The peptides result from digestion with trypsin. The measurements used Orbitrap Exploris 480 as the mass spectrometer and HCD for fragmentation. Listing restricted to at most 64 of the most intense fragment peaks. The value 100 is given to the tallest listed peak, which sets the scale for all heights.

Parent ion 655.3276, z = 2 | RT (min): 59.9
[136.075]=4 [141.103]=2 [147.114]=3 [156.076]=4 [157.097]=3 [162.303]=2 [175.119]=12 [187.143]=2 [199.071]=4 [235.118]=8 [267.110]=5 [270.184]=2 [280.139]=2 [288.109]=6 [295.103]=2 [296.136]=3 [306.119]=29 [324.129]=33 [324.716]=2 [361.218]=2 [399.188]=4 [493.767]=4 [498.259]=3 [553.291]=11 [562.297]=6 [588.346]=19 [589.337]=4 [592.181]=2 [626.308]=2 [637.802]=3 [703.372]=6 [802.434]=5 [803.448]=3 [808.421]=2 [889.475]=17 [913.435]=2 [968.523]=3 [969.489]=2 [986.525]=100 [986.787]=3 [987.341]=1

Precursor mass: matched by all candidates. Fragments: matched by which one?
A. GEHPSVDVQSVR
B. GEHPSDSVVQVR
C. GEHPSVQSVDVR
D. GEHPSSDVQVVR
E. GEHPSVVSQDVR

The peptide is GEHPSVDVQSVR (A).

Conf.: 99%
Assigned peaks: 175.12 = y1; 235.12 = internal HP; 267.11 = internal EH; 296.14 = a3; 306.12 = b3-H2O; 324.13 = b3; 361.22 = y3; 399.19 = internal PSVD; 493.77 = y9++; 498.26 = internal PSVDV; 553.29 = y10-H2O++; 562.30 = y10++; 588.35 = y5; 703.37 = y6; 802.43 = y7; 889.48 = y8; 968.52 = y9-H2O; 986.53 = y9